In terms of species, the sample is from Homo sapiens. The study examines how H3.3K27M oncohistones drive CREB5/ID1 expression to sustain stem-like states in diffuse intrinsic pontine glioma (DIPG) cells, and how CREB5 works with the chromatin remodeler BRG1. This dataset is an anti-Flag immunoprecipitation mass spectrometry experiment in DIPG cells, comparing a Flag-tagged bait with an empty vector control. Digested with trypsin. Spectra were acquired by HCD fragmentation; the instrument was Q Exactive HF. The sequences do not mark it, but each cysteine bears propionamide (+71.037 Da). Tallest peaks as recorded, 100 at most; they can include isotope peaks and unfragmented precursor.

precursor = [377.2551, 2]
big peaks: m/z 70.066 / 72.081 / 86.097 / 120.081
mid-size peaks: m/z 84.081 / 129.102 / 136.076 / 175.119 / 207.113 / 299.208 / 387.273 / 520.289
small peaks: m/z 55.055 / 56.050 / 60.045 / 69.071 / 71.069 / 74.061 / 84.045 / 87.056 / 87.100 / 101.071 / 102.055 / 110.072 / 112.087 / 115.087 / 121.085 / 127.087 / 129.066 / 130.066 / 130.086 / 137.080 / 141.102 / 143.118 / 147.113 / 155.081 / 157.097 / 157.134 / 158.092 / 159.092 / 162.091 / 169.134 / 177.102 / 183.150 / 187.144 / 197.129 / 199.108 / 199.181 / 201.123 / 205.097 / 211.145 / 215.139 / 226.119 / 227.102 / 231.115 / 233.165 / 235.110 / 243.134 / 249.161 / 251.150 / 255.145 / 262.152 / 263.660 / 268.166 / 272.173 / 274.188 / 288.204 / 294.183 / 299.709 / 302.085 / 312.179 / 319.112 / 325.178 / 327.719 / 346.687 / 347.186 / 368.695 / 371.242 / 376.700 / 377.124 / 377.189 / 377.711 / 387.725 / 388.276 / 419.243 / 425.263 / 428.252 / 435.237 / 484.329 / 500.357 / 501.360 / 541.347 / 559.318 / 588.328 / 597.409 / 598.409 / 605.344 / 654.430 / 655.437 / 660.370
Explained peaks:
  175.12 y1 +R
  274.19 y2 +V
  387.27 y3 +L
  500.36 y4 +L
  597.41 y5 +P
  299.21 y5^2
  654.43 y6 +G
  327.72 y6^2
  157.10 b2 +VG
  158.09 y1-NH3
  129.10 a2
  127.09 int(GP-CO)
  155.08 int(GP)
  183.15 int(PL-CO)
  211.15 int(PL)
  268.17 int(GPL)
  70.07 P immonium
  72.08 V immonium
  86.10 L/I immonium
  112.09 R-NH3 immonium
  71.07 P immonium+i
  87.10 L/I immonium+i
  299.71 y5^2+i
  388.28 y3+i
  501.36 y4+i
  598.41 y5+i
  655.44 y6+i
Proposed peptide: VGPLLVR
Estimated probability: 0.99
Formula: C35H64N10O8 | Matched intensity: 50% | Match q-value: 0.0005 | Protein: Peroxisomal ATPase PEX6 (PEX6, Q13608) | Protein's organism: Homo sapiens | Precursor neutral mass: 752.496 Da | Residues the ladder does not order: none